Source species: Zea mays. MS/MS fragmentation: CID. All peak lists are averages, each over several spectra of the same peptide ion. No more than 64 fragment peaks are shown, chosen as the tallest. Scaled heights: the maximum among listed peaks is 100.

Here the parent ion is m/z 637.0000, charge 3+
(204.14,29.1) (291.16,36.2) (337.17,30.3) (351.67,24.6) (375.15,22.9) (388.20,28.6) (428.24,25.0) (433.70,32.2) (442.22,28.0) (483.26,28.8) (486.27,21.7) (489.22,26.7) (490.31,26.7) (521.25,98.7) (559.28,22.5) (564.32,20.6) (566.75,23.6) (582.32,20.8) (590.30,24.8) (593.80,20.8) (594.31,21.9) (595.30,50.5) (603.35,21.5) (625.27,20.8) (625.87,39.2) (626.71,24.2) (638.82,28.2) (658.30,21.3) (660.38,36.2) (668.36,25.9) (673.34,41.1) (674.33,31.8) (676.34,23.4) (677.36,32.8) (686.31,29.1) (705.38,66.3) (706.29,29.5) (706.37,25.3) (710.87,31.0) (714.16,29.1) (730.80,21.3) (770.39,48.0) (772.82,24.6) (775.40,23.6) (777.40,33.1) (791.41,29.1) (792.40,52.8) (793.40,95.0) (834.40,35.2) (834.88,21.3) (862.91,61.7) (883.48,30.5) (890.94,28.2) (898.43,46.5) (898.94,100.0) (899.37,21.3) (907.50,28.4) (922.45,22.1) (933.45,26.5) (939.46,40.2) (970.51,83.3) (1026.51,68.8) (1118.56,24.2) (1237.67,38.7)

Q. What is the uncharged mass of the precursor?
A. Neutral mass = 3 × (m/z − 1.00728) = 1907.978 Da.

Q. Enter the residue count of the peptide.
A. Residue count: 18.

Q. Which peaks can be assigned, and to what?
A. 521.25 -> y5+; 970.51 -> b9+; 1026.51 -> y10+; 705.38 -> y7+; 862.91 -> y16++; 792.40 -> y8+; 770.39 -> b7+; 898.43 -> y17++; 673.34 -> b6+; 939.46 -> y9+; 291.16 -> y3+; 883.48 -> b8+; 337.17 -> b6++; 204.14 -> y2+; 388.20 -> y8-NH3++; 489.22 -> int FGHF; 706.37 -> y7+ isotope; 775.40 -> y8-NH3+; 375.15 -> int TESG; 559.28 -> b10++; 922.45 -> y9-NH3+; 593.80 -> b11-H2O++

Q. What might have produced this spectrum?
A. IAFGHFPLSFSALTESGK
Confidence in the match: confident, 99%

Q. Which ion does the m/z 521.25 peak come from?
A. Peak m/z 521.25 -> y5+: the last 5 residues (TESGK), charge 1+.

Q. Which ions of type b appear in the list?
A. b6, b7, b8, b9 and b10.

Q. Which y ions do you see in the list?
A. y2, y3, y5, y7, y8, y9, y10, y16 and y17.